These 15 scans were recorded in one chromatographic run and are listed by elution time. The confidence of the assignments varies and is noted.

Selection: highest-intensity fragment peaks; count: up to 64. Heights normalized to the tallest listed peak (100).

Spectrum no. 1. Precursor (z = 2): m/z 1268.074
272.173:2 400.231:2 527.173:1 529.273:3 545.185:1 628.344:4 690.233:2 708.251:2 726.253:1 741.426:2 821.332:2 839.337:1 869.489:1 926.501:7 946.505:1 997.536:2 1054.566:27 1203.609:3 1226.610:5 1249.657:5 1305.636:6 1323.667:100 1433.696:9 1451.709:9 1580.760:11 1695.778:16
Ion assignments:
ion	m/z
y2 +PR	272.173
y3 +Q	400.231
y4 +E	529.273
y5 +V	628.344
y6 +I	741.426
y7 +Q	869.489
y8 +G	926.501
y9 +A	997.536
y10 +G	1054.566
y12 +GD	1226.610
y13 +P	1323.667
y14 +Q	1451.709
y15 +E	1580.760
y16 +D	1695.778
b7	726.253
b8 +L	839.337
y13-H2O	1305.636
y14-H2O	1433.696
b6-H2O	545.185
b7-H2O	708.251
b8-H2O	821.332
Putative peptide: SSDGSEYLDEQPGDGAGQIVEQPR as its M+1 isotope
Estimated confidence: high, 99%
Monoisotopic mass: 2533.1205 Da | Intensity explained: 95% | Cleavages seen: 15 of 23

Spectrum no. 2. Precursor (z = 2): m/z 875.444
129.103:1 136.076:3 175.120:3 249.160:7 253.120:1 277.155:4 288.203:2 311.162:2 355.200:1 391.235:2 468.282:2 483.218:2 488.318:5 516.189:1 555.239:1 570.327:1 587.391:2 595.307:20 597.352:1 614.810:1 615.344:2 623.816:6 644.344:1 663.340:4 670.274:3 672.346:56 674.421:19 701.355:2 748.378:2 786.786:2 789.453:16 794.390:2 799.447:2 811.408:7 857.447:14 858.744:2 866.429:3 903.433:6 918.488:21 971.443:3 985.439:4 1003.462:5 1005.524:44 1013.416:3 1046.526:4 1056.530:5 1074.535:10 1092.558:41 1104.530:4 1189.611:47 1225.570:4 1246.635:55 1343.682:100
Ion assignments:
ion	m/z
y1 +R	175.120
y2 +I	288.203
y4 +TV	488.318
y5 +V	587.391
y6 +S	674.421
y7 +D	789.453
y8 +E	918.488
y9 +S	1005.524
y10 +S	1092.558
y11 +P	1189.611
y11(2+)	595.307
y12 +G	1246.635
y12(2+)	623.816
y13 +P	1343.682
y13(2+)	672.346
b2 +LY	277.155
y10-H2O	1074.535
y12-H2O(2+)	614.810
y13-H2O(2+)	663.340
a2	249.160
parent-NH3(2+)	866.429
PGPSSE internal	555.239
imm Y	136.076
Putative peptide: LYEPGPSSEDSVTVIR as its M+1 isotope
Estimated confidence: high, 99%
Monoisotopic mass: 1747.8628 Da | Intensity explained: 84% | Cleavages seen: 13 of 15

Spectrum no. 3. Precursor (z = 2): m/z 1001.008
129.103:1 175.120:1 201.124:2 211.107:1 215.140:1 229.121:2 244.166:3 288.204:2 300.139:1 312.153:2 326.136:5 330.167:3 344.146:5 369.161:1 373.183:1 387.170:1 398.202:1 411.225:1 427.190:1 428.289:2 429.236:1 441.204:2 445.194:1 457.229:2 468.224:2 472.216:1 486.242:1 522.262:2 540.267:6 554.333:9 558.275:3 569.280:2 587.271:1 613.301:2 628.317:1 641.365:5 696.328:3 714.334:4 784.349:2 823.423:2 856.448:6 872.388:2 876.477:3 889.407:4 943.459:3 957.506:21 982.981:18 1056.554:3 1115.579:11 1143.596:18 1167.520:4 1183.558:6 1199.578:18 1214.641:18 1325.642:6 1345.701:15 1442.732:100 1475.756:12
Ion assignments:
ion	m/z
y2 +PK	244.166
y5 +PNV	554.333
y6 +S	641.365
y8 +SQ	856.448
y9 +T	957.506
y10 +V	1056.554
y11 +S	1143.596
y12 +A	1214.641
y13 +M	1345.701
y14 +P	1442.732
b2 +EV	229.121
b3 +D	344.146
b4 +L	457.229
b5 +T	558.275
y1-H2O	129.103
b2-H2O	211.107
b3-H2O	326.136
b5-H2O	540.267
a2	201.124
a4	429.236
LT internal	215.140
PMA internal	300.139
DLT internal	330.167
PMAS internal	387.170
SPNV internal	398.202
PMASV internal	486.242
Putative peptide: EVDLTPMASVTSQSPNVPK as its M+1 isotope
Estimated confidence: high, 99%
Monoisotopic mass: 1998.9932 Da | Intensity explained: 65% | Cleavages seen: 13 of 18

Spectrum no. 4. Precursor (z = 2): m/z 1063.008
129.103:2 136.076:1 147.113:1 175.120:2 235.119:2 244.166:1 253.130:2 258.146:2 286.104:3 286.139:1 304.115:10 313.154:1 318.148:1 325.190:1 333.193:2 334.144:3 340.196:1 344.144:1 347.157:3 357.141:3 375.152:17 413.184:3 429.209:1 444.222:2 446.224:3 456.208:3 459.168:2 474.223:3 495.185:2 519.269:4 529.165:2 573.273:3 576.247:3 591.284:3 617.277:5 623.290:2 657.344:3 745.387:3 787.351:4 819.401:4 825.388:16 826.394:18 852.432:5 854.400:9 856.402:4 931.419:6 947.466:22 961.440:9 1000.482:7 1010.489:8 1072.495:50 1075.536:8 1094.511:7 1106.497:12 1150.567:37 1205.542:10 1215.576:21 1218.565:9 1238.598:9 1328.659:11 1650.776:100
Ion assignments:
ion	m/z
y1 +K	147.113
y2 +W	333.193
y4 +EE	591.284
y8	1075.536
y9 +Y	1238.598
y12 +PEW	1650.776
b3 +STD	304.115
b4 +A	375.152
b5 +V	474.223
y1-H2O	129.103
y3-H2O	444.222
y4-H2O	573.273
y16-NH3(2+)	1010.489
b3-H2O	286.104
b4-H2O	357.141
b5-H2O	456.208
a4	347.157
a5	446.224
DAV internal	286.139
PEW internal	413.184
PEWY internal	576.247
imm Y	136.076
Putative peptide: STDAVPEWYKEQVEEWK as its M+1 isotope
Estimated confidence: high, 99%
Monoisotopic mass: 2122.9848 Da | Intensity explained: 38% | Cleavages seen: 8 of 16

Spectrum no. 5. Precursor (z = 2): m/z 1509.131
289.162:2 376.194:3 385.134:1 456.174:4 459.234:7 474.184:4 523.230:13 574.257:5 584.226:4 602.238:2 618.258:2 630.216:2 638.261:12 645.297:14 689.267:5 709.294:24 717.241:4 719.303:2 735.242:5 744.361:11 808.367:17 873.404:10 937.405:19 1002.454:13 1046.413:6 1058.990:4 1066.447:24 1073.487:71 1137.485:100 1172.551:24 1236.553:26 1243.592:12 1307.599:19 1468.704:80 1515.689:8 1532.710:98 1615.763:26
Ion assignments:
ion	m/z
y3 +GGR	289.162
y4 +S	376.194
y5 +M[Oxidation]	523.230
y6 +D	638.261
y7 +A	709.294
y8 +V	808.367
y9 +E	937.405
y10 +E	1066.447
y11 +A	1137.485
y12 +V	1236.553
y13 +A	1307.599
y15 +PQ	1532.710
b5	474.184
b6 +Q	602.238
b7 +S	689.267
y5-CH4SO	459.234
y6-CH4SO	574.257
y7-CH4SO	645.297
y8-CH4SO	744.361
y9-CH4SO	873.404
y10-CH4SO	1002.454
y11-CH4SO	1073.487
y12-CH4SO	1172.551
y13-CH4SO	1243.592
y15-CH4SO	1468.704
y15-NH3	1515.689
y16-CH4SO	1615.763
b4-H2O	385.134
b5-H2O	456.174
b6-H2O	584.226
Putative peptide: GDTEAQSGTGDDSDFPQAVAEEVADM[Oxidation]SGGR as its M+2 isotope
Estimated confidence: high, 99%
Monoisotopic mass: 3014.2319 Da | Intensity explained: 96% | Cleavages seen: 15 of 29

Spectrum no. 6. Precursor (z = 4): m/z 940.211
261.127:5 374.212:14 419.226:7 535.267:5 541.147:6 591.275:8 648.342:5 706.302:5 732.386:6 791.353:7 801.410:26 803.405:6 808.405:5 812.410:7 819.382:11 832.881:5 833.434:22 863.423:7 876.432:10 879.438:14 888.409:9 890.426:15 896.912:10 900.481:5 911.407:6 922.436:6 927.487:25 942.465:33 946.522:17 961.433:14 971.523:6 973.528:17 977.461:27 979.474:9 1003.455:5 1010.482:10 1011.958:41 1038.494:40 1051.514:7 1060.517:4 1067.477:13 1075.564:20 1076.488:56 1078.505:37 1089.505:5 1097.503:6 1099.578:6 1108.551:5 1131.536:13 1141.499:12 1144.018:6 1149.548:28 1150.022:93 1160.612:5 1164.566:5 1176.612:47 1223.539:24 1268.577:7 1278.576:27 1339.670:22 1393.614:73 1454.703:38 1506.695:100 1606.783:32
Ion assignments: none
Putative peptide: not identified

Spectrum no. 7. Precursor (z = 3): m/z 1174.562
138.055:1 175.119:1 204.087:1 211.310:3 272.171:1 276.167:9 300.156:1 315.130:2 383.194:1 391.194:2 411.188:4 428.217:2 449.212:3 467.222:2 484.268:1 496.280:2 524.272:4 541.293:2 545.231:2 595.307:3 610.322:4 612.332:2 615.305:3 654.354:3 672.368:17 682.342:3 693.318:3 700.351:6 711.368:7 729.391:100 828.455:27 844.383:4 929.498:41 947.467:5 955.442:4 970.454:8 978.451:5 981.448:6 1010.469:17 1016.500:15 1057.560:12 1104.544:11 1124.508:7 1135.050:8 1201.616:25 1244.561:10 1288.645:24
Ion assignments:
ion	m/z
y1 +R	175.119
y2 +T	276.167
y3 +D	391.194
y6 +PLA	672.368
y7 +G	729.391
y8 +V	828.455
y9 +T	929.498
y10 +Q	1057.560
y12 +GS	1201.616
y13 +S	1288.645
y20(2+)	1010.469
b3 +QGE	315.130
b4 +L	428.217
b5 +L	541.293
b6 +A	612.332
b9 +SFT	947.467
y6-H2O	654.354
y7-H2O	711.368
b4-NH3	411.188
b5-NH3	524.272
b6-NH3	595.307
b7-NH3	682.342
b10-H2O	1016.500
GEL internal	300.156
PGGPGT internal	467.222
Putative peptide: QGELLASFTSPGGPGTPESGVDM[Oxidation]SGSQTVGPLADTR as its M+2 isotope
Estimated confidence: fairly high, 85%
Alternative assignments: none of these [very low, 15%]
Monoisotopic mass: 3518.6471 Da | Intensity explained: 78% | Cleavages seen: 16 of 35

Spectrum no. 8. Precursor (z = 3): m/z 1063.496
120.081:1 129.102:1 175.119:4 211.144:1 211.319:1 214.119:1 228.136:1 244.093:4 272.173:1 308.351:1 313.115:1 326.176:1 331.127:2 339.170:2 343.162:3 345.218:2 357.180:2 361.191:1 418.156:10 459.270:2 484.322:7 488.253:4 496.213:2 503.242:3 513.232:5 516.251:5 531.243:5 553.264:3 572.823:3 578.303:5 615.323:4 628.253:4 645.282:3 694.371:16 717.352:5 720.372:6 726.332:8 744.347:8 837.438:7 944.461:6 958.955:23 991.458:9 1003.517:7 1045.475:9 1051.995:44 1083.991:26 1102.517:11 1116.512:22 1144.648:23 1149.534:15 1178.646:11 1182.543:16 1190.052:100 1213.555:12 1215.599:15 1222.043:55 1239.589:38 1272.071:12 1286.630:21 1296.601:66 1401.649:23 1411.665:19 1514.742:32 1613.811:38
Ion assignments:
ion	m/z
y1 +R	175.119
y4 +PIV	484.322
y9	1144.648
y9(2+)	572.823
y11(2+) +QD	694.371
y14(2+) +GND	837.438
y17(2+) +WC[Carbamidomethyl]M[Oxidation]	1083.991
y19(2+) +FE	1222.043
b4	418.156
b5 +L	531.243
b6 +N	645.282
b7 +V	744.347
y17-CH4SO(2+)	1051.995
y19-CH4SO(2+)	1190.052
y19-NH3(2+)	1213.555
b5-H2O	513.232
b6-NH3	628.253
b7-H2O	726.332
a5	503.242
DLN internal	343.162
imm F	120.081
Putative peptide: SSQDLNVFEWC[Carbamidomethyl]M[Oxidation]GNDQDYNNRIPIVR as its M+2 isotope
Estimated confidence: fairly high, 85%
Alternative assignments: none of these [very low, 15%]
Monoisotopic mass: 3185.4295 Da | Intensity explained: 44% | Cleavages seen: 10 of 25

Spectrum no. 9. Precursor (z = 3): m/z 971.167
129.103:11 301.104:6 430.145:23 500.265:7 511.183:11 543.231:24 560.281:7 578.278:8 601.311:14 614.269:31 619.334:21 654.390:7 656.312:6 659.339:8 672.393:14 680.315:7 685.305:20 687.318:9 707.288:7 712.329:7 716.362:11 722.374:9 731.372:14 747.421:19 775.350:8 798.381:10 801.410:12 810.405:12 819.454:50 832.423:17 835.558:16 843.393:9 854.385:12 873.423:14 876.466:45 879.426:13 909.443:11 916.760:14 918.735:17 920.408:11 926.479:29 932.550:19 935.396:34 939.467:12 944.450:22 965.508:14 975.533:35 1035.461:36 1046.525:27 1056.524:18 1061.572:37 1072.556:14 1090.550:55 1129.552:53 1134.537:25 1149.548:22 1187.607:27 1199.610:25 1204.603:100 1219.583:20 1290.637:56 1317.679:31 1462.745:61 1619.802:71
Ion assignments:
ion	m/z
y5	619.334
y6 +K	747.421
y7 +E	876.466
y8 +V	975.533
y9 +D	1090.550
y10 +N	1204.603
y11 +L	1317.679
y11(2+)	659.339
y13(2+) +GS	731.372
y15 +GT	1619.802
y15(2+)	810.405
y19(2+)	1046.525
b6	672.393
b7 +F	819.454
b8 +I	932.550
b9 +E	1061.572
y1-H2O	129.103
y4-H2O	500.265
y5-H2O	601.311
y9-H2O	1072.556
y13-H2O(2+)	722.374
y15-H2O(2+)	801.410
b6-H2O	654.390
b13-H2O(2+)	716.362
Putative peptide: KITVTEFIETEGTGSLNDVEKTELEK as its M+1 isotope
Estimated confidence: high, 99%
Monoisotopic mass: 2909.4757 Da | Intensity explained: 45% | Cleavages seen: 13 of 25

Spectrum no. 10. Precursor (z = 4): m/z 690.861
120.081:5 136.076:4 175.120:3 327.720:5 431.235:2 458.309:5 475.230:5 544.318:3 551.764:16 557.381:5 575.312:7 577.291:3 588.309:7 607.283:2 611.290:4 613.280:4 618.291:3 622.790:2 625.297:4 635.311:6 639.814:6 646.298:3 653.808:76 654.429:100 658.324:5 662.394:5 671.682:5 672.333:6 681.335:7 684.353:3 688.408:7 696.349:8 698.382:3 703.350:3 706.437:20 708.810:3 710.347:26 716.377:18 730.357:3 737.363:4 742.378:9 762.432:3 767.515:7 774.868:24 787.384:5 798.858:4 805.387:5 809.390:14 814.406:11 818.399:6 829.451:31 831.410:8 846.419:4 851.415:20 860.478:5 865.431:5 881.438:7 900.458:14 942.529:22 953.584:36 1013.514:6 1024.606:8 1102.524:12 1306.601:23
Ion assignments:
ion	m/z
y1 +R	175.120
y4 +VAI	458.309
y5 +V	557.381
y6 +P	654.429
y6(2+)	327.720
y7 +I	767.515
y9 +GE	953.584
y10 +A	1024.606
b5	658.324
b6 +E	787.384
b7 +L	900.458
b9 +SD	1102.524
b9(2+)	551.764
b10(2+) +F	625.297
b11 +G	1306.601
b11(2+)	653.808
b12(2+) +L	710.347
b13(2+) +E	774.868
b14(2+) +S	818.399
b14-H2O(2+)	809.390
imm F	120.081
Putative peptide: K[Carbamidomethyl]TFSHELSDFGLESTAGEIPVVAIR
Estimated confidence: low, 40%
Alternative assignments: KTFSH[Carbamidomethyl]ELSDFGLESTAGEIPVVAIR [very low, 30%]; none of these [very low, 30%]
The site of the modification is ambiguous.

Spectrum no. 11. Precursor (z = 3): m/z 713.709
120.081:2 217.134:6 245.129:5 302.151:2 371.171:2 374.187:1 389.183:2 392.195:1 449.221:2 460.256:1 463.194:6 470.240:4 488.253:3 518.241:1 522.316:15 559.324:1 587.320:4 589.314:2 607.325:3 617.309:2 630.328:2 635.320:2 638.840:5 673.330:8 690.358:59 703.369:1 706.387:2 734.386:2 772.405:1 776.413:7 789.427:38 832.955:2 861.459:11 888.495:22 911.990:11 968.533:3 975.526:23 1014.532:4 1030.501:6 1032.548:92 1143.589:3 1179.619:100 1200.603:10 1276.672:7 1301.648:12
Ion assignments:
ion	m/z
y4	522.316
y12(2+)	776.413
y13(2+) +I	832.955
y14(2+) +G	861.459
y15(2+) +T	911.990
y16(2+) +L	968.533
imm F	120.081
Putative peptide: SDLTGIFLFTSYRDPHLR as its M+1 isotope
Estimated confidence: fairly high, 90%
Monoisotopic mass: 2137.0956 Da | Intensity explained: 10% | Cleavages seen: 6 of 17

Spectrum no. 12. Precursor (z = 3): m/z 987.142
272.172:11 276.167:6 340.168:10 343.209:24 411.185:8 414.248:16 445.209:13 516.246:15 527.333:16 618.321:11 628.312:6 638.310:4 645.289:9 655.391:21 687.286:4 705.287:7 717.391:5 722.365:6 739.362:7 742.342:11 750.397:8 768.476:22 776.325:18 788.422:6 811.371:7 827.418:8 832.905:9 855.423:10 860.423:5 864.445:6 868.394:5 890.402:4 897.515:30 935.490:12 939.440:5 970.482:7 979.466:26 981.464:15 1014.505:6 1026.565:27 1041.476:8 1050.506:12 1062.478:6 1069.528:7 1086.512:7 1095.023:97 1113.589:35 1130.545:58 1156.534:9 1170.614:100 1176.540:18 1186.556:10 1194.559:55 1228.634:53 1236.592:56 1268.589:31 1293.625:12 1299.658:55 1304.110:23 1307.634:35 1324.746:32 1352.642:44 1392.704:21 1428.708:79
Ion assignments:
ion	m/z
y2 +TR	276.167
y6	618.321
y7 +V	717.391
y8 +A	788.422
y9 +F	935.490
y12 +GED	1236.592
y13 +A	1307.634
b6	750.397
b7 +N	864.445
b8 +N[Deamidated]	979.466
b11 +GGT	1194.559
b12 +V	1293.625
b13 +V	1392.704
y20-H2O(2+)	981.464
b11-H2O	1176.540
b12-H2O(2+)	638.310
Putative peptide: RFSPYVNN[Deamidated]GGTVVC[Carbamidomethyl]VAGEDFAVAVGDTR as its M+1 isotope
Estimated confidence: fairly high, 85%
Alternative assignments: none of these [very low, 15%]
Monoisotopic mass: 2957.3978 Da | Intensity explained: 23% | Cleavages seen: 13 of 27

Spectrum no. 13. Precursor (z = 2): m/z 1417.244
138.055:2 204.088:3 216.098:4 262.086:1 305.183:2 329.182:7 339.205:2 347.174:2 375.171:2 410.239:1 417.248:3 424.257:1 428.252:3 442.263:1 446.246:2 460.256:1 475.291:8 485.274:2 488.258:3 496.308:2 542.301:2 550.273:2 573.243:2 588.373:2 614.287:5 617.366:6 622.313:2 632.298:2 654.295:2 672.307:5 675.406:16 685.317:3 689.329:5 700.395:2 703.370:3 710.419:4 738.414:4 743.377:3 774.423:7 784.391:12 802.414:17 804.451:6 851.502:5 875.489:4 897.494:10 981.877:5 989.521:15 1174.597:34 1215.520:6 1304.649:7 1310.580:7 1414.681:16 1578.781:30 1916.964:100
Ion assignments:
ion	m/z
y3 +TGK	305.183
y5 +GL	475.291
y6 +L	588.373
y7 +S	675.406
y8 +E	804.451
y9 +A	875.489
y10 +N	989.521
y12 +GQ	1174.597
y15 +FQE	1578.781
y18 +PLQ	1916.964
b2 +TN	216.098
b3 +L	329.182
b4 +V	428.252
b5 +G	485.274
b7 +M[Oxidation]G	689.329
b8 +I	802.414
y14-NH3	1414.681
b4-H2O	410.239
b7-NH3	672.307
b8-CH4SO	738.414
b9-CH4SO	851.502
b9-H2O	897.494
a8	774.423
GM[Oxidation]G internal	262.086
PLQ internal	339.205
GM[Oxidation]GI internal	375.171
PLQFQE internal	743.377
Putative peptide: TNLVGM[Oxidation]GILPLQFQEGQNAESLGLTGK as its M+2 isotope
Estimated confidence: high, 99%
Monoisotopic mass: 2830.4535 Da | Intensity explained: 77% | Cleavages seen: 16 of 26

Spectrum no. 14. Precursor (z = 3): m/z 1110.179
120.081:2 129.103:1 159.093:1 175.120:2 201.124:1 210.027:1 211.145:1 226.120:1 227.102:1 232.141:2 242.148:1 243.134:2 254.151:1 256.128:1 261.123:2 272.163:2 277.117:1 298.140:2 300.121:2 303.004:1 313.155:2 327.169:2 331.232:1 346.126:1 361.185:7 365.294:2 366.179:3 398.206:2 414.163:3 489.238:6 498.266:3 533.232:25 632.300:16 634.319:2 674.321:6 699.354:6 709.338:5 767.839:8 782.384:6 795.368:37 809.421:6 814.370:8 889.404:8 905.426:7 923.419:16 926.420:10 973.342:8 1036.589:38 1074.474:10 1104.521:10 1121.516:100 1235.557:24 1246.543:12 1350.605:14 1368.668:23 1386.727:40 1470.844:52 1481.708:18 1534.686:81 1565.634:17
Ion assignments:
ion	m/z
y1 +R	175.120
y2 +G	232.141
y3 +E	361.185
y5 +GD	533.232
y6 +V	632.300
y7 +Y	795.368
y8 +Q	923.419
y10 +PT	1121.516
y11 +N	1235.557
y12 +D	1350.605
y14 +PS	1534.686
y14(2+)	767.839
b2 +IS	201.124
y8-H2O	905.426
IE internal	243.134
PSD internal	300.121
PTQ internal	327.169
PSDN internal	414.163
imm F	120.081
Putative peptide: ISVGSATEC[Carbamidomethyl]AIELFNNSPSDNPTQYVGDEGR as its M+1 isotope
Estimated confidence: fairly high, 85%
Alternative assignments: none of these [very low, 15%]
Monoisotopic mass: 3326.4997 Da | Intensity explained: 52% | Cleavages seen: 12 of 30

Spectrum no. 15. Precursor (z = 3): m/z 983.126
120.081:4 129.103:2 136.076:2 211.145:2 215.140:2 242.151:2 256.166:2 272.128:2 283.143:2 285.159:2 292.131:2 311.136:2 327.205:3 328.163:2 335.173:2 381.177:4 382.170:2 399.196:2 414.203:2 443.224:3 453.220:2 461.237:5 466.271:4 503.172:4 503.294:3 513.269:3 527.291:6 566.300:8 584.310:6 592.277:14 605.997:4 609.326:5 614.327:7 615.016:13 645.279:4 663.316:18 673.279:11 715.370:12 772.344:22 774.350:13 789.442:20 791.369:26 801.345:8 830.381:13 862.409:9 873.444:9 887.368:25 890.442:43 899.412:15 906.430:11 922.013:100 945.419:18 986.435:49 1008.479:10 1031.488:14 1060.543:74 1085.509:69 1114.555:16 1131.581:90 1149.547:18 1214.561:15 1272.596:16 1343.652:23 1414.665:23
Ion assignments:
ion	m/z
y4	461.237
y5 +M	592.277
y6 +A	663.316
y7 +Q	791.369
y8 +V	890.442
y10 +GL	1060.543
y11 +A	1131.581
y11(2+)	566.300
b5	673.279
b6 +V	772.344
b7 +D	887.368
b8 +V	986.435
b9 +V	1085.509
b10 +E	1214.561
b14(2+)	801.345
y1-H2O	129.103
y4-H2O	443.224
y7-NH3	774.350
y11-NH3	1114.555
a5	645.279
AGL internal	242.151
imm Y	136.076
Putative peptide: AYDWHVDVVEDGNTDVAGLVQAMENAK as its M+1 isotope
Estimated confidence: fairly high, 95%
Monoisotopic mass: 2945.3502 Da | Intensity explained: 56% | Cleavages seen: 14 of 26

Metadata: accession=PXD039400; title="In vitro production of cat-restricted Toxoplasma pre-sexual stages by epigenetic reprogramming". Species listed for the study: Homo sapiens and Toxoplasma gondii RH. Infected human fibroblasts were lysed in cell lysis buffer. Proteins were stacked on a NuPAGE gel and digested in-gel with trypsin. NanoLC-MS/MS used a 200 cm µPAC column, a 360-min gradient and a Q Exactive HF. Sample conditions: strain: RH AP2XII-1 mAID / AP2XI-2 mAID; material: infected human foreskin fibroblast cells; genotype: AP2XII-1 and AP2XI-2 conditional double knockdown (auxin-inducible degron); treatment: indole-3-acetic acid (AP2 depletion); time: 48 h; medium: DMEM with 10% fetal bovine serum. The sample was digested using trypsin. The instrument used was Q Exactive HF.